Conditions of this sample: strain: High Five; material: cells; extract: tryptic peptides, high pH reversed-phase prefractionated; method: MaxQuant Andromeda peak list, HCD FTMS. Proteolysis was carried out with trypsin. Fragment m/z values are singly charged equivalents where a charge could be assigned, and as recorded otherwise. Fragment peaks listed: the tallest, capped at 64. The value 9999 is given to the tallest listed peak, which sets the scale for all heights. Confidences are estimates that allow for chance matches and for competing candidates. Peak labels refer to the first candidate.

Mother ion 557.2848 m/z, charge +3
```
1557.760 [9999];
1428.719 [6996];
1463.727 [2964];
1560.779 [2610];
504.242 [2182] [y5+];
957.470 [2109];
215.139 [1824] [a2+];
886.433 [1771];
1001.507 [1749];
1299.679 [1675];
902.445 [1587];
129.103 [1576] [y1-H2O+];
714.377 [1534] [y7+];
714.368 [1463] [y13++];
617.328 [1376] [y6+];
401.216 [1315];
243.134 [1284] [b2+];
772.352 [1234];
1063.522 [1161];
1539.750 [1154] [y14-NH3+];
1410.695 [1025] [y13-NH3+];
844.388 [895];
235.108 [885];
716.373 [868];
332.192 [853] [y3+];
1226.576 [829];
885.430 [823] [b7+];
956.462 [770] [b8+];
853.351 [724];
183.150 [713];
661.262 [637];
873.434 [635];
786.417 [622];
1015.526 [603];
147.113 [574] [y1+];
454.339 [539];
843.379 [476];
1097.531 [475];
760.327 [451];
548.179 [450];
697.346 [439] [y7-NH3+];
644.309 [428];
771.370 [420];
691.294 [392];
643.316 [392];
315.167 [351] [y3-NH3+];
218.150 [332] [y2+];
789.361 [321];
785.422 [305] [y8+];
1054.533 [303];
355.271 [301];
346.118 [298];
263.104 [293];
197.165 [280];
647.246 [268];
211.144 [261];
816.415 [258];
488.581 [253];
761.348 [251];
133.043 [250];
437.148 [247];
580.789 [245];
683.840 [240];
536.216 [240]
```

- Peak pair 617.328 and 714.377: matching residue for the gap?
  Measured gap 97.049 versus residue mass 97.053: a match to proline (P).

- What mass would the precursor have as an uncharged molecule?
  (m/z − 1.00728) × 3 = 1668.833 Da.

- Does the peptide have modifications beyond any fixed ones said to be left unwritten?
  No modification to report.

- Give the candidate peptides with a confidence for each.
  1. IEEIREDAPLGDNAK (99%)

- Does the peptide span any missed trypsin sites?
  1, after R5.

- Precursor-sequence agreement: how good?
  The calculated m/z equals 557.2846; accordingly, the error equals +0.4 ppm.